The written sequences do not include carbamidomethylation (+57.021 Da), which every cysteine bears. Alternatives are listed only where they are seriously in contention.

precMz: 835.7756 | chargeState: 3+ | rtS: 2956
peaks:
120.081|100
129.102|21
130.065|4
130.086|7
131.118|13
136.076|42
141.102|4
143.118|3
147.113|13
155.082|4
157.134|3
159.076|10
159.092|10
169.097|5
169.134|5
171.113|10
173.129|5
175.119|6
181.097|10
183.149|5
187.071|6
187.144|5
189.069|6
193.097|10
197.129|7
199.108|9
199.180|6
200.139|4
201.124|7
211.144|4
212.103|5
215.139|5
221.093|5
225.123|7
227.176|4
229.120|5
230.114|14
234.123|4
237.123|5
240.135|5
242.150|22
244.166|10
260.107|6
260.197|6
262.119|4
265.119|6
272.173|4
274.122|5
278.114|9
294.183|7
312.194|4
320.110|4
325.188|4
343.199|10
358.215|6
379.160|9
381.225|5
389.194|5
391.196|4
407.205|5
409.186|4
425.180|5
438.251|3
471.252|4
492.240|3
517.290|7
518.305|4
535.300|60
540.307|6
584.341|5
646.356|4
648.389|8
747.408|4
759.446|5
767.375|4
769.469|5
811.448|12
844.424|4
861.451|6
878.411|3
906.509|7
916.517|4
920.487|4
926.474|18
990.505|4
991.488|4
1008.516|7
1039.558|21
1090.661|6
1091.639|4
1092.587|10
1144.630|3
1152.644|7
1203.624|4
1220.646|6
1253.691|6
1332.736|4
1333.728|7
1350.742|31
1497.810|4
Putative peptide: IQTQLYNFFPTILDYLPGPHK
Conf.: 99%
PTMs: none
Intensity explained: 70%
Backbone bonds with an ion: 18 of 20
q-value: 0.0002
Observed mass: 2504.305 Da
Residues the ladder does not order: I1-Q2, P19-H20
Peak labels:
immonium F 120.081
y1-H2O 129.102
y1-NH3 130.086
immonium Y 136.076
y1 147.113
PG internal 155.082
PT-CO internal 171.113
PT-H2O internal 181.097
LP-CO internal 183.149
TI-CO internal 187.144
TI-H2O internal 197.129
PT internal 199.108
IL-CO internal 199.180
LD-CO internal 201.124
LP internal 211.144
QT-H2O internal 212.103
TI internal 215.139
b2-NH3 225.123
IL internal 227.176
LD internal 229.120
QT internal 230.114
NF-CO internal 234.123
b2 242.150
NF internal 262.119
YN internal 278.114
PTI-H2O internal 294.183
PTI internal 312.194
b3-H2O 325.188
b3 343.199
y3 381.225
PGPH internal 389.194
LYN internal 391.196
NFF internal 409.186
YNF internal 425.180
y4 438.251
b4 471.252
y5 535.300
PTILD internal 540.307
b5 584.341
y6 648.389
b6 747.408
y7 811.448
b7-NH3 844.424
b7 861.451
y8 926.474
b8-H2O 990.505
b8-NH3 991.488
b8 1008.516
y9 1039.558
y10 1152.644
y11 1253.691
y12-H2O 1332.736
y12-NH3 1333.728
y12 1350.742
y13 1497.810

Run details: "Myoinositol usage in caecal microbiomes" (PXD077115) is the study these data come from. The biological material was derived from Gallus gallus. Experimental condition: material: enrichment culture cell pellet from caecal digesta; treatment: 13C-labelled myo-inositol, 1 mM; dose: 1 mM; time: 8 hour incubation; medium: anaerobic minimal medium, 39 °C. Digestion of the proteins employed trypsin. Instrument = Q Exactive HF; fragmentation = HCD.